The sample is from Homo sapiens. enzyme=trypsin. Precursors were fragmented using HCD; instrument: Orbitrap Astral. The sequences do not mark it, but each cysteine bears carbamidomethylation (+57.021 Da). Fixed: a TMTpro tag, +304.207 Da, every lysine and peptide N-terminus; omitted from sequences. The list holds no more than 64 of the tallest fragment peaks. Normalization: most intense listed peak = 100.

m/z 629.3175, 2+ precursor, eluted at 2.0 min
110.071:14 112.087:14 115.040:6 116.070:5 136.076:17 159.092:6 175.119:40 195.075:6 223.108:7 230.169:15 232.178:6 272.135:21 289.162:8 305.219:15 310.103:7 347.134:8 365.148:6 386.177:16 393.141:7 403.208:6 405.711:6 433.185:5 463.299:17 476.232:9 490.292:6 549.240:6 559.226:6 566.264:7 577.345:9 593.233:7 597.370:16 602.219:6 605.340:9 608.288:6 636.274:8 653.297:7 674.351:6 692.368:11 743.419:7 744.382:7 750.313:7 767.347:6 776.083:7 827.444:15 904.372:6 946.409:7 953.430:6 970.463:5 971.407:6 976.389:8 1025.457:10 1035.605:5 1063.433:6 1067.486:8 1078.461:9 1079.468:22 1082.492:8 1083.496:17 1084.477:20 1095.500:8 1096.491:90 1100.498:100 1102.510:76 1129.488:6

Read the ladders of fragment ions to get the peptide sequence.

With m/z 629.3175 and charge 2+, the precursor has a neutral mass of 1256.620 Da.

y ladder from the C-terminus, baseline water + proton = 19.018:
y1 175.119: +156.101 = R
y2 289.162: +114.043 = N
y3 403.208: +114.046 = N
y4 566.264: +163.056 = Y
y5 653.297: +87.033 = S
y6 767.347: +114.050 = N
Step from the final y ion to the whole peptide (MH+): 490.28 = W with the terminal +304.21

Start at 1.007 (a proton) and follow the b series from the N-terminus:
b2 605.340: +604.333 = a gap that may be H + Y, or N + W, after taking off the terminal +304.21 (this step gives no order)
b3 692.368: +87.028 = S

For the matched peptide, WNSYNNR, the calculated mass is 1256.622 Da.

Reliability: 0.99
Explained peaks: y1 at 175.119; y2-NH3 at 272.135; Imm-Y at 136.076; a1 at 463.299; y3-NH3 at 386.177; Imm-R-NH3 at 112.087; b3 at 692.368; a2 at 577.345; b2 at 605.340; y5-NH3 at 636.274; y2 at 289.162; NSY-H2O internal at 347.134; y5 at 653.297; y4 at 566.264; y6-NH3 at 750.313; y4-NH3 at 549.240; y3 at 403.208; b3-H2O at 674.351; Imm-W at 159.092; y6 at 767.347; NSY internal at 365.148